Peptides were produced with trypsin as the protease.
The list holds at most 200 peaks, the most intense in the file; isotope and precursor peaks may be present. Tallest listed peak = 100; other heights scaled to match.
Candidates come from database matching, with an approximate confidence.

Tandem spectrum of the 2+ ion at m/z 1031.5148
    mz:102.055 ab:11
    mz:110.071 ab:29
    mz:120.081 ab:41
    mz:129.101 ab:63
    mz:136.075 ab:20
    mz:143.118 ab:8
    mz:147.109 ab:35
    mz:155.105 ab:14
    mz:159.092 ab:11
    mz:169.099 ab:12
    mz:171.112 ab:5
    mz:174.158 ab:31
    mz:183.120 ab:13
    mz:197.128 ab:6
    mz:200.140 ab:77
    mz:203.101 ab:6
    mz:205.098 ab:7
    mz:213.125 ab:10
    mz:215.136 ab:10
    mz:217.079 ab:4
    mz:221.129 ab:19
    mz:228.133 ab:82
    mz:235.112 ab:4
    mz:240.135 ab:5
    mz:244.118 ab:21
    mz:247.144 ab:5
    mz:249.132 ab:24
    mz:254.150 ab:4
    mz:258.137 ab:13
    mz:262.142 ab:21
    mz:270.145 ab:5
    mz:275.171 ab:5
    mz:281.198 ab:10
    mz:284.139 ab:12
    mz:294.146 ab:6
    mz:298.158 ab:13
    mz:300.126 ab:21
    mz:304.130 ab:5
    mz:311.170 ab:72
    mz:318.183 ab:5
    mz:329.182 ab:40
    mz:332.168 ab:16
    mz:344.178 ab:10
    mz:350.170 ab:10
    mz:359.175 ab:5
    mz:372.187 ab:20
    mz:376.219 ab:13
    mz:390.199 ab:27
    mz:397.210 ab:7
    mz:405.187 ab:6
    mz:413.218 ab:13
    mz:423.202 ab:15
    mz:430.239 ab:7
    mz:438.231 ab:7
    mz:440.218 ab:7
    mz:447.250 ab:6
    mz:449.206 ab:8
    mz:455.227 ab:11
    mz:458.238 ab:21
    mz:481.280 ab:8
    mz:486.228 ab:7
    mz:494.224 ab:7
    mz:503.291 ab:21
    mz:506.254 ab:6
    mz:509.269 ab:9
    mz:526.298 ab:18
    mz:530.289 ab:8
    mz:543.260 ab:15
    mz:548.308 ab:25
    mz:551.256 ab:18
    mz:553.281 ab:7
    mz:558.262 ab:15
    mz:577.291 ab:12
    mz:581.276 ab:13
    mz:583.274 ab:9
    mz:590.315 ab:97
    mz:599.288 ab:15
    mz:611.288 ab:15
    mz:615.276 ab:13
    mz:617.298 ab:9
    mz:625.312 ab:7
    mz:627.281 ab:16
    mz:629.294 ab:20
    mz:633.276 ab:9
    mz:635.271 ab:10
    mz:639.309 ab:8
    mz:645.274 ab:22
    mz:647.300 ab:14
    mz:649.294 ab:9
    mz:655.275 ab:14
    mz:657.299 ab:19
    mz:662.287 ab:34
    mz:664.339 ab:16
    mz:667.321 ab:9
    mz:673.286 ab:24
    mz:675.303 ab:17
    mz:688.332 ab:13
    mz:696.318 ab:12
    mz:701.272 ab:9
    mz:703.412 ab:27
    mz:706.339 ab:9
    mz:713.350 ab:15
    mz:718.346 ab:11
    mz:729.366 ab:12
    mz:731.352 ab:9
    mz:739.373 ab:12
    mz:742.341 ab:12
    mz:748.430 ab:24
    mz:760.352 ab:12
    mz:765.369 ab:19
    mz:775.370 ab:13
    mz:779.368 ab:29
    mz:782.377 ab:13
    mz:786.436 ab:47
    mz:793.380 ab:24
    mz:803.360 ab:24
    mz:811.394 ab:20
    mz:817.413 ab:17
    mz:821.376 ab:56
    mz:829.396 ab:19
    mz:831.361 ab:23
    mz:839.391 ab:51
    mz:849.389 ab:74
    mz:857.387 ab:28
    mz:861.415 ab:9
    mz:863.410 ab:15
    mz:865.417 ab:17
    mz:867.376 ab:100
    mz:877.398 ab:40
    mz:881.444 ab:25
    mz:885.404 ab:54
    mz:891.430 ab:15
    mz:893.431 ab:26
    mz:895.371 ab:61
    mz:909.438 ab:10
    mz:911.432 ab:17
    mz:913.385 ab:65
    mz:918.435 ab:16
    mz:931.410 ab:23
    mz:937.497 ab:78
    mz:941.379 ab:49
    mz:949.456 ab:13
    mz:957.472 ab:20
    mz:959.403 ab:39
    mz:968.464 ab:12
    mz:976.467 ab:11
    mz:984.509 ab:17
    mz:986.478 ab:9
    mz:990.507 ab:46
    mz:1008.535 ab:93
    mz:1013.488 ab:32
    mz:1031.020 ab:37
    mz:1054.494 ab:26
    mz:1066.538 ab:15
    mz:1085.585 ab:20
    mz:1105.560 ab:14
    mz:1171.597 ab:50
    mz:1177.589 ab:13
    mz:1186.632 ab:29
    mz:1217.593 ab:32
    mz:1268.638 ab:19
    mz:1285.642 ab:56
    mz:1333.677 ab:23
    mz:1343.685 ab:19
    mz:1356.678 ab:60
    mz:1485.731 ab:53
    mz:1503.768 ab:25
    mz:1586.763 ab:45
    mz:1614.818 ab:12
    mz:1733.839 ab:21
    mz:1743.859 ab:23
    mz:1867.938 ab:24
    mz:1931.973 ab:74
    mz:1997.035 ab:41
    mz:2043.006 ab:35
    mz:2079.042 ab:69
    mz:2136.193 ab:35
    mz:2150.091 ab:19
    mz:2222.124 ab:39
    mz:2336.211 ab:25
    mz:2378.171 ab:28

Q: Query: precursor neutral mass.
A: 2061.015 Da, i.e. (m/z − 1.00728) × 2.

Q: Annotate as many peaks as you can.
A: 262.142 is y2 | 390.199 is y3 | 590.315 is y5 | 937.497 is y8 | 1008.535 is y9 | 1171.597 is y10 | 1285.642 is y11 | 1356.678 is y12 | 1485.731 is y13 | 1586.763 is y14 | 1733.839 is y15 | 228.133 is b2 | 329.182 is b3 | 577.291 is b5 | 706.339 is b6 | 891.430 is b8 | 1054.494 is b9 | 129.101 is y1-18 | 372.187 is y3-18 | 909.438 is y16-17^2 | 311.170 is b3-18 | 458.238 is b4-18 | 688.332 is b6-18 | 760.352 is b7-17 | 200.140 is a2 | 350.170 is internal-TFT | 449.206 is internal-FTEA | 102.055 is immonium E | 120.081 is immonium F | 136.075 is immonium Y

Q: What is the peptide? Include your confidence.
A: {"NLTFTEANYASFISLQDK": "99%"}

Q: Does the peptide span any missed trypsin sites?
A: No, none.